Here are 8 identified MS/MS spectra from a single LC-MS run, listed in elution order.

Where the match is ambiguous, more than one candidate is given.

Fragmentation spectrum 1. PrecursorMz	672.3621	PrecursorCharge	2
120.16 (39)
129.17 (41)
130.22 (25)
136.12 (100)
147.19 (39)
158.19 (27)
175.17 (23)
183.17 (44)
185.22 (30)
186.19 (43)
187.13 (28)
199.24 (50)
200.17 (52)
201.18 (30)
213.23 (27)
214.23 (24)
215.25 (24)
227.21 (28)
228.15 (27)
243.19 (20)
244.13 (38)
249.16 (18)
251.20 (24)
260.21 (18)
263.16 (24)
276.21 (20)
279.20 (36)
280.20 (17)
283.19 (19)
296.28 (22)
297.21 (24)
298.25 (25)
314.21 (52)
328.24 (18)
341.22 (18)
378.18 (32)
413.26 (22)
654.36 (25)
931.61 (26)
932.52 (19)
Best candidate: NAQVSQDIEIVK, probability 0.90
Molecular formula: C57H98N16O21; Theoretical neutral mass: 1342.7092 Da; Intensity explained: 27%; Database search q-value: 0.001; Residues the ladder does not order: N1-A2, S5-V11
Interpreted peaks:
- y1, 147.19
- y8, 931.61
- b2, 186.19
- b3, 314.21
- b4, 413.26
- y1-H2O, 129.17
- y3-H2O, 341.22
- b3-H2O, 296.28
- b3-NH3, 297.21
- a2, 158.19
- y8 iso1, 932.52

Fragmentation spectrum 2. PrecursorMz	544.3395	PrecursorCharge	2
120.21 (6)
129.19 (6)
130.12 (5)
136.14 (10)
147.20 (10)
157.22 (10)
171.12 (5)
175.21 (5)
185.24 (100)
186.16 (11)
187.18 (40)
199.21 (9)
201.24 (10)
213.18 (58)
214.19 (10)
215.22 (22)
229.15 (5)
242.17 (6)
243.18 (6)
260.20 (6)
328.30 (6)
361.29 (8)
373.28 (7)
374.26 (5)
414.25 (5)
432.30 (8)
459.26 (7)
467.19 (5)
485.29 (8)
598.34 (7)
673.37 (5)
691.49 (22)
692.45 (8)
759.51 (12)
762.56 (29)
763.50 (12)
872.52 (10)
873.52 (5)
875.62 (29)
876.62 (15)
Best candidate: IVIAGTTATIK, probability 0.99
Molecular formula: C49H90N12O15; Theoretical neutral mass: 1086.6649 Da; Intensity explained: 59%; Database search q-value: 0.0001; Residues the ladder does not order: I1-V2, G5-T7
Interpreted peaks:
- y1, 147.20
- y2, 260.20
- y3, 361.29
- y4, 432.30
- y7, 691.49
- y8, 762.56
- y9, 875.62
- b2, 213.18
- y1-H2O, 129.19
- y2-H2O, 242.17
- y4-H2O, 414.25
- y7-H2O, 673.37
- a2, 185.24
- y7 iso1, 692.45
- y8 iso1, 763.50
- y9 iso1, 876.62

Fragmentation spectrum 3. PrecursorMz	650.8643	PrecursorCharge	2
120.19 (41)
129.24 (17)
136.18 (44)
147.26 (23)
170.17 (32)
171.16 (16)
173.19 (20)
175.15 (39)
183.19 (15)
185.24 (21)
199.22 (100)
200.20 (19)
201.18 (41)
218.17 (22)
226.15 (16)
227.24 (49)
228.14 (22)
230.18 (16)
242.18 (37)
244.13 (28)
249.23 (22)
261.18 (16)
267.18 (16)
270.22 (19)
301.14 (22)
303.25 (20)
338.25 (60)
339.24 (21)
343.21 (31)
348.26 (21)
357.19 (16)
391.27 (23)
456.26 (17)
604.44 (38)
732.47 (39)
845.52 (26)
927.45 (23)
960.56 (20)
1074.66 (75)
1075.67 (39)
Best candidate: IINDLQSTIQR, probability 0.99
Molecular formula: C55H97N17O19; Theoretical neutral mass: 1299.7147 Da; Intensity explained: 39%; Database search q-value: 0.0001; Residues the ladder does not order: S7-I9
Interpreted peaks:
- y1, 175.15
- y2, 303.25
- y5, 604.44
- y6, 732.47
- y7, 845.52
- y8, 960.56
- y9, 1074.66
- b2, 227.24
- b4, 456.26
- a2, 199.22
- y9 iso1, 1075.67

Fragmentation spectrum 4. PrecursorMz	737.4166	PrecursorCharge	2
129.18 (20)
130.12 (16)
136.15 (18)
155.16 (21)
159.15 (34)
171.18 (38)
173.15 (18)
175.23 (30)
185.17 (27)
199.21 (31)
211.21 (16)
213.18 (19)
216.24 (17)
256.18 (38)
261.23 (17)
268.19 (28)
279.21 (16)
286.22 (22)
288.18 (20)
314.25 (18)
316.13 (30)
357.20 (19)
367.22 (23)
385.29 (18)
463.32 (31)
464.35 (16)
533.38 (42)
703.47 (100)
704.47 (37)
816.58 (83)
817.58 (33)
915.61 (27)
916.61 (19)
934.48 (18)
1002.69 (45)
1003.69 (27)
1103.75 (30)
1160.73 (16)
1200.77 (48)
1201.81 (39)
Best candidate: ATTPTSVLGIGSTIR, probability 0.99
Molecular formula: C63H112N18O22; Theoretical neutral mass: 1472.8199 Da; Intensity explained: 57%; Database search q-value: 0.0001; Residues the ladder does not order: A1-T2, G9-I10, G11-T13
Interpreted peaks:
- y1, 175.23
- y2, 288.18
- y5, 533.38
- y7, 703.47
- y8, 816.58
- y9, 915.61
- y10, 1002.69
- y11, 1103.75
- y12, 1200.77
- b2, 173.15
- b2-H2O, 155.16
- b3-H2O, 256.18
- y7 iso1, 704.47
- y8 iso1, 817.58
- y9 iso1, 916.61
- y10 iso1, 1003.69
- y12 iso1, 1201.81

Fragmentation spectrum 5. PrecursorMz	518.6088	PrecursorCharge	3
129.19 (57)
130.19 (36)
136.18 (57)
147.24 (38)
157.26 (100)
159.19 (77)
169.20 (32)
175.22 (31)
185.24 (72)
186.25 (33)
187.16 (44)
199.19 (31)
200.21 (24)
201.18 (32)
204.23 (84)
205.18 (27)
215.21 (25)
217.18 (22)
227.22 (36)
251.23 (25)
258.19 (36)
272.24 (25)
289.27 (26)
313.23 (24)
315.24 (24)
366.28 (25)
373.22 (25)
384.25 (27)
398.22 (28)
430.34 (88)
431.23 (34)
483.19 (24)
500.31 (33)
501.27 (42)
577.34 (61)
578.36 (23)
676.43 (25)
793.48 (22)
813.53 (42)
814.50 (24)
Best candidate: LAAGEWIHVFPEGK, probability 0.99
Molecular formula: C74H108N18O19; Theoretical neutral mass: 1552.8038 Da; Intensity explained: 54%; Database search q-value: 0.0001; Residues the ladder does not order: L1-A2, A3-G4, E5-I7, P11-E12
Interpreted peaks:
- y1, 147.24
- y2, 204.23
- y4, 430.34
- y5, 577.34
- y5²⁺, 289.27
- y6, 676.43
- y7, 813.53
- y7³⁺, 272.24
- b2, 185.24
- b4, 313.23
- y1-H2O, 129.19
- y3-H2O, 315.24
- a2, 157.26
- W immonium, 159.19
- y4 iso1, 431.23
- y5 iso1, 578.36
- y7 iso1, 814.50

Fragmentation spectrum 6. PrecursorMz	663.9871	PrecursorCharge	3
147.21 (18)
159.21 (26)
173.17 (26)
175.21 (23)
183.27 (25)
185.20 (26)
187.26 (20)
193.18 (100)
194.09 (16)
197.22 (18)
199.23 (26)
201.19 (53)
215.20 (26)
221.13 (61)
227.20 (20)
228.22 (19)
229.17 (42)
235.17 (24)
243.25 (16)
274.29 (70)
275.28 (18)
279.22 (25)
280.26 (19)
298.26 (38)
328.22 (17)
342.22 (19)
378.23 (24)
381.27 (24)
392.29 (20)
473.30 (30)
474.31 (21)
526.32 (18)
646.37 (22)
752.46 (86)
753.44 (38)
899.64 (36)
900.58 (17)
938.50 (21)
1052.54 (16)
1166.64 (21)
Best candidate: GYVYDILNNWPEHDVR, probability 0.99
Molecular formula: C91H128N24O27; Theoretical neutral mass: 1988.9381 Da; Intensity explained: 45%; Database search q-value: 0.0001; Residues the ladder does not order: G1-Y2, V3-L7, N8-W10, H13-D14
Interpreted peaks:
- y1, 175.21
- y2, 274.29
- y4, 526.32
- y5²⁺, 328.22
- y6, 752.46
- y9, 1166.64
- b2, 221.13
- b15-H2O²⁺, 899.64
- a2, 193.18
- y7 or b8, 938.50
- y8 or b9, 1052.54
- W immonium, 159.21
- y6 iso1, 753.44

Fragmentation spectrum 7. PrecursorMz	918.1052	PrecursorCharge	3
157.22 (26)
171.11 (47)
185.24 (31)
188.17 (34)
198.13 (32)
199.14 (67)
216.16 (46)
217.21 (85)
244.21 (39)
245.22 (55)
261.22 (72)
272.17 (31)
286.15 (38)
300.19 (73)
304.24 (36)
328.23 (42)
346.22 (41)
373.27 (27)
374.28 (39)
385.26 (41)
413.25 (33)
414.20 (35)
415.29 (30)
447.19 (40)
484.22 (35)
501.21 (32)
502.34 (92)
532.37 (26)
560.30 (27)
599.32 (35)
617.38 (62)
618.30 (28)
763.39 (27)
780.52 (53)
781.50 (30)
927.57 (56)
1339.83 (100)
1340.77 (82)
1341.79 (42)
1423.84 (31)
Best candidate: QSSESPFTTSTIM(+15.99)PSDIFYDKLNK, probability 0.90
Molecular formula: C121H186N28O43S; Theoretical neutral mass: 2751.2949 Da; Intensity explained: 53%; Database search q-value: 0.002; Residues the ladder does not order: Q1-S2, S3-F7, T8-M13, P14-I17, N23-K24
Interpreted peaks:
- y2, 261.22
- y3, 374.28
- y4, 502.34
- y5, 617.38
- y6, 780.52
- y7, 927.57
- y11, 1339.83
- b2, 216.16
- b7, 763.39
- b2-H2O, 198.13
- b2-NH3, 199.14
- b3-NH3, 286.15
- b4-H2O, 414.20
- b5-H2O, 501.21
- b7-H2O²⁺, 373.27
- a2, 188.17
- y5 iso1, 618.30
- y6 iso1, 781.50
- y11 iso1, 1340.77

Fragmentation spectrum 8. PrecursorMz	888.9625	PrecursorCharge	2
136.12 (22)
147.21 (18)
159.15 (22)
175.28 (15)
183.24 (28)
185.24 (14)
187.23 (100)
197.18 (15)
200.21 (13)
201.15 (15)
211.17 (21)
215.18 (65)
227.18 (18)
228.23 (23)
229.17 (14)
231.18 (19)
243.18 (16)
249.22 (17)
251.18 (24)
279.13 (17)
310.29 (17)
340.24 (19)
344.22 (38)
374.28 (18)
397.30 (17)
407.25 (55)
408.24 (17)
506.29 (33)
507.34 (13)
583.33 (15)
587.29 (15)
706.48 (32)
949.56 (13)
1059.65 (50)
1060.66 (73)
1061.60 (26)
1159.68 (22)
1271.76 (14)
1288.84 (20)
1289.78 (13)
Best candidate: DYQVIVPEFVPVSER, probability 0.90
Molecular formula: C82H125N19O25; Theoretical neutral mass: 1775.9094 Da; Intensity explained: 29%; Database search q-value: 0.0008; Residues the ladder does not order: D1-Y2, I5-V6, P7-V10, P11-E14
Interpreted peaks:
- y1, 175.28
- y5, 587.29
- y9, 1059.65
- y11, 1271.76
- b2, 279.13
- b3, 407.25
- b4, 506.29
- y3-NH3, 374.28
- a2, 251.18
- Y immonium, 136.12
- b3 iso1, 408.24
- b4 iso1, 507.34

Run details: The material is from Apis mellifera. Sample conditions: material: hemocytes; extract: cell-surface tryptic shaving peptides. Proteolytic enzyme: trypsin. Data were collected with HCD fragmentation on Orbitrap Exploris 240. MS2 resolution: low (0.5 m/z tolerance).